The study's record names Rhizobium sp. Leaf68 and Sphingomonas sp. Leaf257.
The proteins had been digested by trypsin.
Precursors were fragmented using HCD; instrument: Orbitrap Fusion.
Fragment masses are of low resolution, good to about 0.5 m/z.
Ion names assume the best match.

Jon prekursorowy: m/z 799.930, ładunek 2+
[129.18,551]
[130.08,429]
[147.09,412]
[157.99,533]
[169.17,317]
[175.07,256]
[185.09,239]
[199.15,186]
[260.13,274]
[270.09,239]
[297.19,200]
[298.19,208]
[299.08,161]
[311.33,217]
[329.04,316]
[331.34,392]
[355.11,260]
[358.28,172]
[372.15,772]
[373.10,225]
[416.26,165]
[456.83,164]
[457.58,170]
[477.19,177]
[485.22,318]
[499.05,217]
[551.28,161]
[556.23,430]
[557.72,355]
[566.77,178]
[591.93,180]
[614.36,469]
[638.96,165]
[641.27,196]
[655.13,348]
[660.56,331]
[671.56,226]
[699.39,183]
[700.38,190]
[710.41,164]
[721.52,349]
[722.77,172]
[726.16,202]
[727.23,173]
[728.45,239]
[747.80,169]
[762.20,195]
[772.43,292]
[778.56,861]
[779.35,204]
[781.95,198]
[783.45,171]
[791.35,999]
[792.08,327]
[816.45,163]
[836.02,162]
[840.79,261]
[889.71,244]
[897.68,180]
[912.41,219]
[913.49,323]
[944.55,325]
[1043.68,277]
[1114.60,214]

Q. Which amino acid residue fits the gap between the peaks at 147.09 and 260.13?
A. Gap: 113.04 | Match: leucine or isoleucine (L/I) | Residue mass: 113.08

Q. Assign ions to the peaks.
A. y1-H2O at 129.18 | y1 at 147.09 | b1 at 157.99 | y2 at 260.13 | y3 at 331.34 | b3-NH3 at 355.11 | b3 at 372.15 | b3 13C at 373.10 | b4 at 485.22 | b5 at 556.23 | y10^2 at 557.72 | y11^2 at 614.36 | y13^2 at 721.52 | y8 at 944.55 | y9 at 1043.68 | y10 at 1114.60

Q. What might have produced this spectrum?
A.
1. (carb)-NVDIAVVNREDAIK	90%

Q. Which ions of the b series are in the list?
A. b1, b3, b4 and b5.

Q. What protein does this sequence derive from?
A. NADH-quinone oxidoreductase subunit D (nuoD, A0ABU5LNN9, Sphingomonas sanguinis), residues 220 to 233.

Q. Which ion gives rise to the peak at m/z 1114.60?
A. mz=1114.60; ion=y10; description=the last 10 residues (AVVNREDAIK), charge 1+

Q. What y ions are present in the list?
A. y1, y2, y3, y8, y9, y10, y11 and y13.